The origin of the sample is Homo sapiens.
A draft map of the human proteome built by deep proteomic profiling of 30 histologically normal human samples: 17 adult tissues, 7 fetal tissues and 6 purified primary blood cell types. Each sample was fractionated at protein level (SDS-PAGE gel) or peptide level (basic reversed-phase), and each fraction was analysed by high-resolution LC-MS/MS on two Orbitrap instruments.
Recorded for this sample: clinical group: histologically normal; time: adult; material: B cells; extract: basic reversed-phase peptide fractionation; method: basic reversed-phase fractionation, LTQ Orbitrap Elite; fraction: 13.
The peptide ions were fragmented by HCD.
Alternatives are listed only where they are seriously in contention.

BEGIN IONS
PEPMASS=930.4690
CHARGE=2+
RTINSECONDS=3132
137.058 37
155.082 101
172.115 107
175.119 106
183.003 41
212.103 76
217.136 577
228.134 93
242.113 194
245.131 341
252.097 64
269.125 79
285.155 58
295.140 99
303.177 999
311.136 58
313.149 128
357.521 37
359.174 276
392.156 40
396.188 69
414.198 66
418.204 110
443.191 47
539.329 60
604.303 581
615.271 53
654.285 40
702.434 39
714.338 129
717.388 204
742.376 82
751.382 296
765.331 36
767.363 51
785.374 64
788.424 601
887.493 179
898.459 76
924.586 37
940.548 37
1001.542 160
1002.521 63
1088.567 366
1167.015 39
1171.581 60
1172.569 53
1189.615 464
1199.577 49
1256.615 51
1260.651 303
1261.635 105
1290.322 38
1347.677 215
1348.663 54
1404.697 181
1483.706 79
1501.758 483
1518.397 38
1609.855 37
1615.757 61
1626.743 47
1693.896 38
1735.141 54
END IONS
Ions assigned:
175.119	y1
303.177	y2
418.204	y3
604.303	y5
717.388	y6
788.424	y7
887.493	y8
1001.542	y9
1088.567	y10
1189.615	y11
1260.651	y12
1347.677	y13
1404.697	y14
1501.758	y15
751.382	y15^2
245.131	b2
359.174	b3
742.376	y15-H2O^2
654.285	b7-NH3
217.136	a2
155.082	internal PG
212.103	internal NP
228.134	internal LN
242.113	internal PGS
269.125	internal NPG
285.155	internal NVA
313.149	internal PGSA
414.198	internal PGSAT
Match: MLNPGSATSNVAISVDQR - 0.99
Modified residues: none | Elemental formula: C76H130N24O28S | Error: +1.5 ppm | Matched intensity: 78% | Protein match: E3 ubiquitin-protein ligase TRIM22 (TRIM22, Q8IYM9) | Species: Homo sapiens | Measured neutral mass: 1858.923 Da | Order not fixed by the main ion series: M1-L2, S14-V15